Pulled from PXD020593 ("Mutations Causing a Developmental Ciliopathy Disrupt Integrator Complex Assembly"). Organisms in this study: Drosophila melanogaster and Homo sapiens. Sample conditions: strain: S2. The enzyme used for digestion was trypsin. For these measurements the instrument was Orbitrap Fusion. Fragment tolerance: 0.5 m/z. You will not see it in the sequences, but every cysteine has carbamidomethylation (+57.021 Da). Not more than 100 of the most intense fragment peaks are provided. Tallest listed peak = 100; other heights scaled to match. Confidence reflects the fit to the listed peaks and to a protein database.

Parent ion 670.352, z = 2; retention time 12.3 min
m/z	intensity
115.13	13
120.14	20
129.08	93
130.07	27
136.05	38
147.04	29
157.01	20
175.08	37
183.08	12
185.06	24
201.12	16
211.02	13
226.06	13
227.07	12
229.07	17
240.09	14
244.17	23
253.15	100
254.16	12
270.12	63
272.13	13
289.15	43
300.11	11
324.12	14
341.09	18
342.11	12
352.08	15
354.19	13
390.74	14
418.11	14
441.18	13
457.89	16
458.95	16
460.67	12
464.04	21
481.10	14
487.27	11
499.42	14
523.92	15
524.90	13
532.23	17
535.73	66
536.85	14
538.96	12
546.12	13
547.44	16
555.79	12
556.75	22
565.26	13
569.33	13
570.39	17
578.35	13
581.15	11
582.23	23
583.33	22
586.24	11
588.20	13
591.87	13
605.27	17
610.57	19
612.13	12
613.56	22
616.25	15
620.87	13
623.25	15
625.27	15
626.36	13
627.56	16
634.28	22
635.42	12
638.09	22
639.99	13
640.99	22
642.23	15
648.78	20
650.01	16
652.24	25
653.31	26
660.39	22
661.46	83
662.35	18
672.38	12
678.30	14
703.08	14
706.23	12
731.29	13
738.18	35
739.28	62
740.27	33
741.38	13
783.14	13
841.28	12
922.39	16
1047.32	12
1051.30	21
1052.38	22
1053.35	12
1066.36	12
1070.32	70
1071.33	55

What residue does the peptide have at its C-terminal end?
It is arginine (R).

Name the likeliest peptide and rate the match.
IRPPLESEENR
Estimated probability: 99%

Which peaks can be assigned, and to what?
175.08: y1
253.15: b2-NH3
270.12: b2
272.13: y2-NH3
289.15: y2
418.11: y3
535.73: y9(2+)
616.25: y5-H2O
634.28: y5
635.42: y5 13C
661.46: precursor-H2O(2+)
922.39: b8
1070.32: y9
1071.33: y9 13C

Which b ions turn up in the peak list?
b2 and b8.

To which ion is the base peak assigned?
At m/z 253.15: b2-NH3, corresponding to the first 2 residues (IR), charge 1+ after loss of ammonia.

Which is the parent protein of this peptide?
Protein claret segregational (ncd, P20480, Drosophila melanogaster), residues 355 to 365.

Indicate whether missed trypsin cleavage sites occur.
Zero missed sites.